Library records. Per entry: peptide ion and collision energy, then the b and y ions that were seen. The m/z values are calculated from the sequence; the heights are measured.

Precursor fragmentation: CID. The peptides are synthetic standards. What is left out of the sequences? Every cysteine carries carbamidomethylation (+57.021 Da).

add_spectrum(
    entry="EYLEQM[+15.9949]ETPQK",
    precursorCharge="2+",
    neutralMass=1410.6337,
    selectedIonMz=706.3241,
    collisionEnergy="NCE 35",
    mzs=np.array([275.171, 293.113, 301.661, 372.224, 375.179, 406.197, 439.208, 473.272, 503.729, 535.240, 560.271, 602.314, 641.803, 663.298, 749.350, 810.334, 877.408, 939.376, 1006.451, 1040.424, 1119.535, 1137.477, 1265.535, 1282.598]),
    intensities=np.array([6, 8, 1, 100, 1, 5, 6, 51, 9, 7, 46, 27, 2, 5, 43, 5, 54, 17, 44, 47, 20, 1, 10, 1]),
    label=["y2", "b2", "y5(2+)", "y3", "y6(2+)", "b3", "y7(2+)", "y4", "y8(2+)", "b4", "y9(2+)", "y5", "y10(2+)", "b5", "y6", "b6", "y7", "b7", "y8", "b8", "y9", "b9", "b10", "y10"]
)

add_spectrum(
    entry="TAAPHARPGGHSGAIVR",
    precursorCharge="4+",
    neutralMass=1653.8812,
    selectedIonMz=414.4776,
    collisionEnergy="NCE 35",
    mzs=np.array([173.092, 175.119, 194.139, 235.798, 239.624, 244.129, 247.145, 258.169, 266.152, 268.149, 274.187, 275.143, 285.159, 287.156, 301.685, 306.163, 317.510, 341.182, 351.849, 353.193, 369.544, 370.214, 380.860, 387.271, 393.223, 398.725, 401.720, 427.236, 430.230, 458.309, 458.741, 461.241, 471.260, 475.762, 478.241, 494.264, 494.939, 515.330, 518.618, 527.271, 549.278, 553.812, 570.786, 589.331, 599.297, 602.362, 634.816, 657.861, 691.358, 705.379, 706.387, 739.421, 741.905, 796.442, 853.464, 916.475, 950.517]),
    intensities=np.array([14, 2, 1, 1, 1, 5, 1, 1, 1, 1, 1, 1, 1, 1, 2, 1, 1, 1, 4, 1, 1, 2, 2, 6, 5, 2, 6, 1, 1, 2, 2, 2, 96, 3, 1, 3, 100, 4, 21, 4, 1, 1, 1, 4, 1, 2, 1, 3, 1, 1, 1, 1, 1, 1, 1, 1, 1]),
    label=["b2", "y1", "y3(2+)", "b7(3+)", "b5(2+)", "b3", "y7(3+)", "y5(2+)", "y8(3+)", "b8(3+)", "y2", "b6(2+)", "y9(3+)", "b9(3+)", "y6(2+)", "b10(3+)", "y10(3+)", "b4", "b11(3+)", "b7(2+)", "y11(3+)", "y7(2+)", "b12(3+)", "y3", "y12(3+)", "y8(2+)", "b8(2+)", "y9(2+)", "b9(2+)", "y4", "b10(2+)", "b15(3+)", "y14(3+)", "y10(2+)", "b5", "b16(3+)", "y15(3+)", "y5", "y16(3+)", "b11(2+)", "b6", "y11(2+)", "b12(2+)", "y12(2+)", "b13(2+)", "y6", "b14(2+)", "y13(2+)", "b15(2+)", "b7", "y14(2+)", "y7", "y15(2+)", "y8", "y9", "b10", "y10"]
)

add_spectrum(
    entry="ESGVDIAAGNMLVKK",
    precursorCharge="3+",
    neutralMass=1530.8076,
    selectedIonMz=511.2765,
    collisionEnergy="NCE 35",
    mzs=np.array([147.113, 217.082, 244.184, 274.103, 275.208, 366.725, 373.172, 374.276, 395.236, 430.755, 466.273, 487.360, 488.199, 522.815, 580.329, 601.283, 618.401, 629.863, 658.374, 672.320, 693.358, 701.890, 732.444, 743.357, 789.465, 800.378, 860.502, 931.539, 1158.546, 1258.719]),
    intensities=np.array([1, 1, 1, 1, 1, 1, 1, 1, 2, 5, 28, 1, 1, 15, 100, 1, 1, 6, 33, 1, 1, 1, 1, 1, 1, 1, 1, 1, 1, 1]),
    label=["y1", "b2", "y4(2+)", "b3", "y2", "y6(2+)", "b4", "y3", "y7(2+)", "y8(2+)", "y9(2+)", "y4", "b5", "y10(2+)", "y11(2+)", "b6", "y5", "y12(2+)", "y13(2+)", "b7", "b14(2+)", "y14(2+)", "y6", "b8", "y7", "b9", "y8", "y9", "b12", "y12"]
)

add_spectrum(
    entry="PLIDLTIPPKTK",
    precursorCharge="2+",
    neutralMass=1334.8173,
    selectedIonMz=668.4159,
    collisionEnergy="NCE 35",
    mzs=np.array([211.144, 248.160, 324.228, 342.226, 376.255, 439.255, 449.292, 473.308, 544.839, 552.339, 563.348, 570.361, 595.363, 619.890, 653.387, 683.445, 766.471, 784.493, 863.524, 897.577, 960.576, 1012.604, 1088.671, 1125.688, 1189.719, 1238.772]),
    intensities=np.array([6, 2, 5, 2, 2, 23, 1, 5, 5, 25, 10, 100, 7, 4, 16, 14, 11, 23, 2, 14, 1, 18, 2, 12, 5, 1]),
    label=["b2", "y2", "b3", "y6(2+)", "y3", "b4", "y8(2+)", "y4", "b10(2+)", "b5", "y10(2+)", "y5", "b11(2+)", "y11(2+)", "b6", "y6", "b7", "y7", "b8", "y8", "b9", "y9", "b10", "y10", "b11", "y11"]
)

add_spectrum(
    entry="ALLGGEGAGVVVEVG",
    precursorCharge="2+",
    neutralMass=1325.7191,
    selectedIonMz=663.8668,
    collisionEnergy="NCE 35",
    mzs=np.array([298.213, 304.150, 355.234, 403.219, 412.255, 502.287, 541.298, 598.320, 601.356, 658.377, 669.357, 726.378, 729.414, 786.436, 825.446, 915.478, 924.515, 972.500, 1023.583, 1029.521, 1142.605, 1152.626, 1255.689]),
    intensities=np.array([8, 13, 2, 16, 4, 36, 18, 14, 6, 1, 4, 7, 2, 12, 60, 4, 47, 2, 47, 17, 2, 100, 1]),
    label=["b3", "y3", "b4", "y4", "b5", "y5", "b6", "b7", "y6", "y7", "b8", "b9", "y8", "y9", "b10", "y10", "b11", "y11", "b12", "y12", "y13", "b13", "y14"]
)

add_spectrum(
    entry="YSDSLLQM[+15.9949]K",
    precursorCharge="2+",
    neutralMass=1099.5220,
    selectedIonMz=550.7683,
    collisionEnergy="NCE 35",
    mzs=np.array([251.103, 294.148, 324.691, 366.130, 368.207, 422.207, 425.721, 453.162, 469.237, 535.291, 566.246, 648.375, 679.330, 735.407, 807.388, 850.434, 937.466, 954.424]),
    intensities=np.array([27, 19, 1, 13, 1, 41, 6, 14, 5, 88, 19, 29, 24, 36, 11, 100, 29, 9]),
    label=["b2", "y2", "y5(2+)", "b3", "y6(2+)", "y3", "y7(2+)", "b4", "y8(2+)", "y4", "b5", "y5", "b6", "y6", "b7", "y7", "y8", "b8"]
)

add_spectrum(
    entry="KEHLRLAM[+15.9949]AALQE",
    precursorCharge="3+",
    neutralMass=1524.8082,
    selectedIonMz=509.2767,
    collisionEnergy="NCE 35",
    mzs=np.array([148.060, 198.106, 258.145, 276.119, 332.698, 389.203, 389.240, 395.204, 424.759, 460.240, 498.276, 509.771, 531.277, 533.795, 566.313, 569.313, 625.856, 634.843, 664.389, 678.313, 689.885, 699.364, 749.350, 777.473, 848.510, 862.434, 995.545, 1137.620, 1250.704]),
    intensities=np.array([5, 1, 4, 4, 1, 1, 1, 1, 1, 40, 5, 1, 1, 2, 1, 23, 80, 8, 1, 1, 100, 1, 1, 1, 1, 1, 1, 1, 1]),
    label=["y1", "b3(2+)", "b2", "y2", "b5(2+)", "y3", "b6(2+)", "b3", "b7(2+)", "y4", "b8(2+)", "y9(2+)", "y5", "b9(2+)", "y10(2+)", "b10(2+)", "b11(2+)", "y11(2+)", "b5", "y6", "b12(2+)", "y12(2+)", "y7", "b6", "b7", "y8", "b8", "b10", "b11"]
)

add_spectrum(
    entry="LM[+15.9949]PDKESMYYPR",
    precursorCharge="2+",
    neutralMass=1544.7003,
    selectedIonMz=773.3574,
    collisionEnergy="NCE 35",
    mzs=np.array([261.127, 272.172, 358.180, 409.192, 435.235, 473.206, 473.210, 537.258, 556.244, 594.771, 598.298, 601.301, 643.298, 686.302, 716.815, 729.339, 730.344, 816.371, 817.376, 945.413, 948.417, 1073.508, 1111.480, 1188.535, 1274.543, 1285.588, 1371.596]),
    intensities=np.array([4, 3, 1, 1, 4, 1, 1, 9, 1, 1, 4, 3, 100, 1, 11, 7, 6, 10, 5, 11, 1, 7, 2, 2, 2, 59, 1]),
    label=["b2", "y2", "b3", "b7(2+)", "y3", "b4", "y7(2+)", "y8(2+)", "b9(2+)", "y9(2+)", "y4", "b5", "y10(2+)", "b11(2+)", "y11(2+)", "y5", "b6", "y6", "b7", "y7", "b8", "y8", "b9", "y9", "b10", "y10", "b11"]
)

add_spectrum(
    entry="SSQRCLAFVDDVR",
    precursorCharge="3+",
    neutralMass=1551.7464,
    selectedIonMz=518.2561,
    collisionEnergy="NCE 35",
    mzs=np.array([175.071, 175.119, 230.119, 252.624, 274.187, 302.158, 303.130, 310.134, 366.677, 375.693, 389.214, 402.195, 411.211, 459.231, 467.753, 475.729, 504.241, 525.263, 547.769, 582.777, 603.310, 619.262, 625.819, 640.290, 689.825, 689.848, 732.346, 733.364, 750.378, 803.383, 821.415, 934.499, 950.451, 1049.520, 1094.530, 1164.547]),
    intensities=np.array([3, 3, 1, 1, 38, 8, 1, 1, 23, 45, 12, 99, 8, 5, 13, 73, 100, 19, 1, 12, 82, 2, 4, 41, 9, 9, 11, 5, 94, 43, 20, 1, 13, 1, 1, 1]),
    label=["b2", "y1", "b4(2+)", "y4(2+)", "y2", "y5(2+)", "b3", "b5(2+)", "b6(2+)", "y6(2+)", "y3", "b7(2+)", "y7(2+)", "b4", "y8(2+)", "b8(2+)", "y4", "b9(2+)", "y9(2+)", "b10(2+)", "y5", "b5", "y10(2+)", "b11(2+)", "b12(2+)", "y11(2+)", "b6", "y12(2+)", "y6", "b7", "y7", "y8", "b8", "b9", "y9", "b10"]
)